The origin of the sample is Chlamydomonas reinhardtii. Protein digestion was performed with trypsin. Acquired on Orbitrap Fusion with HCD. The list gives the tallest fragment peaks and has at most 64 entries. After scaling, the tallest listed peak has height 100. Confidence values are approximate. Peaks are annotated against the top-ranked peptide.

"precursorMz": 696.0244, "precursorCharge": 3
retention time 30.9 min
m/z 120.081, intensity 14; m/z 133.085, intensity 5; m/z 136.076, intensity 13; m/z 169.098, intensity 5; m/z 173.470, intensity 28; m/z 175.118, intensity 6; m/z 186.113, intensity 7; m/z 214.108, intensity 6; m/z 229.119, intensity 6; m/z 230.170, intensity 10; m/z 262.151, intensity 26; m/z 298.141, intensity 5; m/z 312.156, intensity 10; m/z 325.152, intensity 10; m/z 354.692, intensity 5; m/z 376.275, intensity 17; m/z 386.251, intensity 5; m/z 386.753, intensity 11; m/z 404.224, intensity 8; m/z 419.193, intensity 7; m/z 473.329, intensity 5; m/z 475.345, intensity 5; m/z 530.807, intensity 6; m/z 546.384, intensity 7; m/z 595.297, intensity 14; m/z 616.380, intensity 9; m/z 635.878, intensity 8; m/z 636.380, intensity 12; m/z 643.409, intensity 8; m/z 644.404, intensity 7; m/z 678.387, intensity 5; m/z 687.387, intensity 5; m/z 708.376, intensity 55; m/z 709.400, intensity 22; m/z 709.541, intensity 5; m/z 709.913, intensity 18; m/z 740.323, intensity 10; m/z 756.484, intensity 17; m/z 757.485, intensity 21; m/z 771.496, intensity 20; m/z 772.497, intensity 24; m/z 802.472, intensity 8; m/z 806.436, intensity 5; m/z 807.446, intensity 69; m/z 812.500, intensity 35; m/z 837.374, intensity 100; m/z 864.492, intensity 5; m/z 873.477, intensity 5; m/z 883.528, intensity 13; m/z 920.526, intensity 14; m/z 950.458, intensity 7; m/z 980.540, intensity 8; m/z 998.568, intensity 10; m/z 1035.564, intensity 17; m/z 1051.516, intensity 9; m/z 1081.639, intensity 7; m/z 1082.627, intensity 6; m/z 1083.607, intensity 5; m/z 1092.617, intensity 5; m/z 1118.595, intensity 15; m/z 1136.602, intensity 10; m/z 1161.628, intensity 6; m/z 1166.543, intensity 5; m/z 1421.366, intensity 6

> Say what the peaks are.
136.08 -> immonium Y, 169.10 -> internal-PA, 175.12 -> y(1), 229.12 -> internal-LD, 230.17 -> tag ion, 262.15 -> y(2), 298.14 -> internal-PAE, 419.19 -> y(7)²⁺, 595.30 -> b(3), 708.38 -> b(4), 740.32 -> y(6), 807.45 -> b(5), 837.37 -> y(7), 920.53 -> b(6), 950.46 -> y(8), 1035.56 -> b(7), 1051.52 -> y(9), 1118.60 -> b(8)-H2O, 1136.60 -> b(8), 1166.54 -> y(10)

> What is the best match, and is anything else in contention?
1. (tmt)-DSYLVLDTLPAEYDSR (firm, 99%)

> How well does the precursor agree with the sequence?
Since the calculated m/z is 696.0229, the error works out to +2.1 ppm.

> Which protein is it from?
AAA+ ATPase domain-containing protein (CHLRE_10g439150v5, A8IIP7), residues 145 to 160.

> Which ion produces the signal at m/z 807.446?
The identity of the m/z 807.446 peak is b(5): the first 5 residues (DSYLV), charge 1+.

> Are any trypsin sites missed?
Count: 0.